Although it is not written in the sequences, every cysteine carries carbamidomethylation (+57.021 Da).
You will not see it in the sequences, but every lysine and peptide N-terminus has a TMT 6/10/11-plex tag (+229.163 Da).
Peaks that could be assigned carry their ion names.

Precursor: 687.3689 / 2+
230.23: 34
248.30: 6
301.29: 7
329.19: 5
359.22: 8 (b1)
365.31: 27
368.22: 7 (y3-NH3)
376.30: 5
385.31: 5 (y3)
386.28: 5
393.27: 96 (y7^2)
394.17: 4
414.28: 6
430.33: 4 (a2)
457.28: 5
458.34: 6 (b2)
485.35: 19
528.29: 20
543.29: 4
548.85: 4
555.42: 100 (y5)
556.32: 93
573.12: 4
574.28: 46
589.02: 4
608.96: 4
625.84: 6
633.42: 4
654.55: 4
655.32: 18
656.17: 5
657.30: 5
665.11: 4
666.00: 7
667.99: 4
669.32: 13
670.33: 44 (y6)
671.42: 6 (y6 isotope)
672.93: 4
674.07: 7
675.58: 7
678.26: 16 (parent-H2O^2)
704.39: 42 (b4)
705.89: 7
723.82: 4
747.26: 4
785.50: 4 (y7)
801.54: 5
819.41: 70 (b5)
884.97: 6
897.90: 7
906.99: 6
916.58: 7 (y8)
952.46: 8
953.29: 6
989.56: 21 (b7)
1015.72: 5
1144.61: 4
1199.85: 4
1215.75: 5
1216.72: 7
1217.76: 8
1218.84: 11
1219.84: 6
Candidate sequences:
1. EVMDDGLPLR [99%]
PTMs: only the fixed ones
Calculated mass: 1372.7223 Da
Share of listed intensity explained: 47%
Backbone bonds with an ion: 6 of 9
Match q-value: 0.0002

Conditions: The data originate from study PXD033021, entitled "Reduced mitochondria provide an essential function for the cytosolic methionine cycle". Taxonomy: Paratrimastix pyriformis. Sample details: material: cells; tmt channels: differential centrifugation subcellular fractions (LOPIT). Enzyme: trypsin. Mass spectrometer: Orbitrap Fusion. Fragmentation method: CID. Fragment tolerance: 0.5 m/z.